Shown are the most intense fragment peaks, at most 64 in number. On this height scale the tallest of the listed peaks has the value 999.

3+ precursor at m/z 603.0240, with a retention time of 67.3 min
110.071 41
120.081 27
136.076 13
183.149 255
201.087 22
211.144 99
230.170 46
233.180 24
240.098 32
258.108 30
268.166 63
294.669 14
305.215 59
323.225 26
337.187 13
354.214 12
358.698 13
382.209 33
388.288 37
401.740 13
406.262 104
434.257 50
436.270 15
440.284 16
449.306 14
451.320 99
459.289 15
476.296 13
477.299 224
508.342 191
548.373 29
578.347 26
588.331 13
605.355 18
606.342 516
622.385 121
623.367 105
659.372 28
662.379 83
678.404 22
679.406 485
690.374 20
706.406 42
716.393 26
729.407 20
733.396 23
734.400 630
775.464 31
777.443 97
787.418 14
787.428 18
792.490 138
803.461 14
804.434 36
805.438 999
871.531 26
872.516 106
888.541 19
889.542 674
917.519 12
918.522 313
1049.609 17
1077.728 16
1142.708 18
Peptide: [+304.2071]-TAEQALPLGNGK[+304.2071] - 99%
Mods: a TMTpro tag on the N-terminus and a TMTpro tag on K12
Formula: C67[13C]14H137N17[15N]4O24
Calculated mass: 1806.0496 Da
Precursor mass error: +0.3 ppm
Intensity explained: 88%
Bonds covered: 11 of 11
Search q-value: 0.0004
Protein: Sodium- and chloride-dependent GABA transporter 3 (Slc6a11, P31647)
Organism: Rattus norvegicus
Peak annotations: 451.320 = y1 +K[+304.2071] | 508.342 = y2 +G | 622.385 = y3 +N | 679.406 = y4 +G | 792.490 = y5 +L | 889.542 = y6 +P | 406.262 = b1 +[+304.2071]-T | 477.299 = b2 +A | 606.342 = b3 +E | 734.400 = b4 +Q | 805.438 = b5 +A | 918.522 = b6 +L | 605.355 = y3-NH3 | 662.379 = y4-NH3 | 775.464 = y5-NH3 | 872.516 = y6-NH3 | 459.289 = b2-H2O | 588.331 = b3-H2O | 716.393 = b4-H2O | 787.428 = b5-H2O | 449.306 = a2 | 578.347 = a3 | 706.406 = a4 | 777.443 = a5 | 183.149 = int LP-CO | 201.087 = int AE | 211.144 = int LP | 240.098 = int EQ-H2O | 258.108 = int EQ | 268.166 = int PLG | 382.209 = int PLGN | 305.215 = intact tag

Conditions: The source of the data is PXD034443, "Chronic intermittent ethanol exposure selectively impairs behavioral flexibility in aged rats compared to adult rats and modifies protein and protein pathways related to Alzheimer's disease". Sample organism: Rattus norvegicus. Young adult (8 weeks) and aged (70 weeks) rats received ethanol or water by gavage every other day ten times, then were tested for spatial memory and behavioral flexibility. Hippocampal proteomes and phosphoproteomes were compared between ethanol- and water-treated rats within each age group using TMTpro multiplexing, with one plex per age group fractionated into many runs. Recorded for this sample: material: hippocampus; time: young adult (8 weeks old at start); tmt mix: ethanol gavage and water gavage rats; fraction: 4. Protease for the digest: trypsin. Spectra from Q Exactive HF.